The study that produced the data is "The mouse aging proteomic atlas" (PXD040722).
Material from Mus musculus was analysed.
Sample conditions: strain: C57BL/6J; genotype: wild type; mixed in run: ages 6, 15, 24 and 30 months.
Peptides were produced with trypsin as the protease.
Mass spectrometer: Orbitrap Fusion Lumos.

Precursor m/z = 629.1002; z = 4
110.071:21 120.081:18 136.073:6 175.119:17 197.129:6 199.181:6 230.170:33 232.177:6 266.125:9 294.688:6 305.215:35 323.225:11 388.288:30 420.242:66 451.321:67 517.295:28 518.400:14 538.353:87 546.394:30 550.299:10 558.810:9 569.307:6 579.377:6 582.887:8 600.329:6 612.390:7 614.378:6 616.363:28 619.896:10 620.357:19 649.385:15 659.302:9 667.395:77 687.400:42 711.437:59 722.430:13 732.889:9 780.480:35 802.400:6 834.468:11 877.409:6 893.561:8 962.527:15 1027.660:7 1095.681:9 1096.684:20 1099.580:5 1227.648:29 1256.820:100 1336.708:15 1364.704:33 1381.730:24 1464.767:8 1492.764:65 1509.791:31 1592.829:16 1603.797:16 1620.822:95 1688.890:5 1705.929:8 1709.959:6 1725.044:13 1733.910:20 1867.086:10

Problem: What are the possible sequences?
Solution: (+304.21)-DPVAFQHQHQQLLESK(+304.21)
Chance of being right: 99%
Other candidates: none close

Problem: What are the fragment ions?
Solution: 1620.822 b11; 538.353 y2; 667.395 y3; 451.321 y1; 420.242 b1; 1492.764 b10; 687.400 b4; 305.215 tag ion; 780.480 y4; 1364.704 b9; 1227.648 b8; 616.363 b3; 517.295 b2; 110.071 immonium H; 1733.910 b12; 120.081 immonium F; 1603.797 b11-NH3; 1592.829 a11; 962.527 b6; 1336.708 a9; 649.385 y3-H2O; 834.468 b5; 550.299 b7²⁺; 266.125 internal-QH; 1464.767 a10; 893.561 y5; 197.129 internal-PV; 802.400 b11-NH3²⁺; 1099.580 b7

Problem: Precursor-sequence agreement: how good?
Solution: Theory gives m/z 629.0994; the error is then +1.3 ppm.

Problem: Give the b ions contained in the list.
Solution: b1, b2, b3, b4, b5, b6, b7, b8, b9, b10, b11 and b12.

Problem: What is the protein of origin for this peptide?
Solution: Large subunit GTPase 1 homolog (Lsg1, Q3UM18), residues 540 to 555.

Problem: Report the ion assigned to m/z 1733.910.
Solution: The signal at m/z 1733.910 is annotated b12: the first 12 residues (DPVAFQHQHQQL), charge 1+.